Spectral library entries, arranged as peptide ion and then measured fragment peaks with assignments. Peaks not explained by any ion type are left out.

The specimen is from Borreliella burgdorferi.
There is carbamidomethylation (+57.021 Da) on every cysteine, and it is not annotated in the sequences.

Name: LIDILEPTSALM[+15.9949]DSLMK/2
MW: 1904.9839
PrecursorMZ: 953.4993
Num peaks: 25
129.102 217 y1-H2O
130.086 74 y1-NH3
147.113 89 y1
199.180 334 a2
227.175 267 b2
286.139 51 PTS internal
342.203 999 b3
356.219 128 ILE internal
427.292 168 a4
455.287 310 b4
471.246 167 DILE internal
478.271 90 y4
593.300 75 y5
676.332 58 y6-CH4SO
853.414 56 y7
947.494 69 y9-CH4SO
1145.589 561 y11-CH4SO
1191.588 52 y11-H2O
1209.589 660 y11
1274.631 190 y12-CH4SO
1320.616 73 y12-H2O
1338.631 170 y12
1387.718 125 y13-CH4SO
1451.710 87 y13
1452.719 121 y13 13C
Reliability: 0.99